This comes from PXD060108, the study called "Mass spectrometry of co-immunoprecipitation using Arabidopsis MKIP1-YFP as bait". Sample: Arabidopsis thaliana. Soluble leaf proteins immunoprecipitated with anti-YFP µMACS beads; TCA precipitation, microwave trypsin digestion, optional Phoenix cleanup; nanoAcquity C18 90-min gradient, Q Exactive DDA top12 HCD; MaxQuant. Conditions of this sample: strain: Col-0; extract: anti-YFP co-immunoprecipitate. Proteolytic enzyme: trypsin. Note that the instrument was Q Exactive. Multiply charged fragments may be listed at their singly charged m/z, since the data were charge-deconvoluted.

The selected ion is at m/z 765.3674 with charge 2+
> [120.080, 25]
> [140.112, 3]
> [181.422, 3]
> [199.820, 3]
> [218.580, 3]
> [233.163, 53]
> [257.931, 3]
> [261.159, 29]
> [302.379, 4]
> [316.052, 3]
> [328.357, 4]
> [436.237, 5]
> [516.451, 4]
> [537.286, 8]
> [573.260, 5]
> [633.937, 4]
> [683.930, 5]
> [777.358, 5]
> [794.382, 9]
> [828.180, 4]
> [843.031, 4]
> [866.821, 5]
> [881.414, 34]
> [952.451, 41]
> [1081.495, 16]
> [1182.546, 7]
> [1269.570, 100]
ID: FLSTEASQETTTSK (confidence 99%)
Mass error: -3.6 ppm; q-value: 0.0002; Precursor neutral mass: 1528.720 Da
Matched peaks:
ion	m/z
y4	436.24
y5	537.29
y7	794.38
y8	881.41
y9	952.45
y10	1081.50
y11	1182.55
y12	1269.57
b2	261.16
y7-NH3	777.36
a2	233.16
F immonium	120.08